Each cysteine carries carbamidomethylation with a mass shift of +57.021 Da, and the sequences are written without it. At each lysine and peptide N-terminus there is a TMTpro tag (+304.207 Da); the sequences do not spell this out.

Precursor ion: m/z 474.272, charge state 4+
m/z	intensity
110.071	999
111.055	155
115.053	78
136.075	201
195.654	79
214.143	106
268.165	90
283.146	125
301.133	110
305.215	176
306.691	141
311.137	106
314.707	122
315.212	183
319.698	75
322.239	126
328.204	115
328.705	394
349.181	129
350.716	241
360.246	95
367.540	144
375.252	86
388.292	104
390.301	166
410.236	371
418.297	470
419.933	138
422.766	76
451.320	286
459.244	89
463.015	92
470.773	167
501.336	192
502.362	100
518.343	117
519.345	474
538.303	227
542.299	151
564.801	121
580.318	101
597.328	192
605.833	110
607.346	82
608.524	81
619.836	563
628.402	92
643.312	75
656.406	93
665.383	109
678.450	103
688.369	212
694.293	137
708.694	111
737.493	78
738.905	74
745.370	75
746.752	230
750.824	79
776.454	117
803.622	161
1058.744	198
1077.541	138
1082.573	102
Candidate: ITHYFIDLNK + a sodium ion in place of a proton (+21.982 Da) (site open)
Confidence: 0.90
Protein match: Phytanoyl-CoA hydroxylase-interacting protein-like (PHYHIPL, Q96FC7)
Residues: 80-89
Identified fragments: 110.071 imm. H | 136.075 imm. Y | 305.215 whole tag | 311.137 int(YF) | 319.698 b3-H2O 2+ | 328.705 b3 2+ | 390.301 a1 | 410.236 b4 2+ | 418.297 b1 | 451.320 y1 | 459.244 y8 3+ | 501.336 b2-H2O | 519.345 b2 | 538.303 y6 2+ | 619.836 y7 2+ | 628.402 a3 | 656.406 b3 | 678.450 y3 | 688.369 y8 2+ | 738.905 y9 2+

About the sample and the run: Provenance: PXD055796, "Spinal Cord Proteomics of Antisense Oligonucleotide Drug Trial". The origin of the sample is Homo sapiens. Recorded for this sample: run type: fraction series; material: spinal cord tissue; extract: high-pH reversed-phase peptide fraction; fraction: 28. Digestion protease: trypsin. The instrument in this experiment was Orbitrap Astral; ions were fragmented by HCD.